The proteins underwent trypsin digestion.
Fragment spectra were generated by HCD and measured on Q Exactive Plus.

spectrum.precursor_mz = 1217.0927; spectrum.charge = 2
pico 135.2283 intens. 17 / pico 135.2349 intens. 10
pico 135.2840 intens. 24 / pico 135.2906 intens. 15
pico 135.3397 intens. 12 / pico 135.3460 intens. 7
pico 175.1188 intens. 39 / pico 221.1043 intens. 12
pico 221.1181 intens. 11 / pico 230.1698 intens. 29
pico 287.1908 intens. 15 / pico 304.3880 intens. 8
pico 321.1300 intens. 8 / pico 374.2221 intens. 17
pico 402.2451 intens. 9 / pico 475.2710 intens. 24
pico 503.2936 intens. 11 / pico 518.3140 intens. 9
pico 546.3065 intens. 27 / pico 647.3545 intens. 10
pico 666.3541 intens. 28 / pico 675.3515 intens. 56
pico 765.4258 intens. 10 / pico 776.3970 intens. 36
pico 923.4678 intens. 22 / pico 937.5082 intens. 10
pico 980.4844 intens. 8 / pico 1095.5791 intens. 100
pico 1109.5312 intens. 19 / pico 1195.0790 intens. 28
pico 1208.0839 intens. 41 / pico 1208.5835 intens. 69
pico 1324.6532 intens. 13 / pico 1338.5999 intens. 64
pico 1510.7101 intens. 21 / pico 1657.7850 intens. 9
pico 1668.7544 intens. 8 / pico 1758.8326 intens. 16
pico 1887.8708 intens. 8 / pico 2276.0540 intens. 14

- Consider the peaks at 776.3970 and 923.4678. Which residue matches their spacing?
  The residue mass of phenylalanine (F) is 147.0684, which matches the gap of 147.0708.

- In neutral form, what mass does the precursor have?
  It is 2432.171 Da, since (m/z − 1.00728) × 2 gives that value.

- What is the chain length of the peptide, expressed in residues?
  Number of residues: 21.

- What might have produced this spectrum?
  (+229.16)-GSTAETFGENDGTATVYTNIR
Match probability: 99%

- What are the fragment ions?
  1095.58: y10 | 1208.58: precursor-NH3 2+ | 1338.60: b11 | 675.35: b5 | 1208.08: precursor-H2O 2+ | 175.12: y1 | 776.40: b6 | 230.17: tag ion | 666.35: y5 | 546.31: b4 | 475.27: b3 | 923.47: b7 | 1510.71: y14 | 1109.53: b9 | 374.22: b2 | 1758.83: y16 | 287.19: b1 | 1324.65: y12 | 503.29: y4 | 765.43: y6 | 647.35: a5 | 937.51: y8 | 1657.79: y15 | 402.25: y3 | 518.31: a4 | 1887.87: y17 | 1668.75: b15 | 980.48: b8

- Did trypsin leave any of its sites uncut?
  None were missed.

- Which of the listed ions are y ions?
  y1, y3, y4, y5, y6, y8, y10, y12, y14, y15, y16 and y17.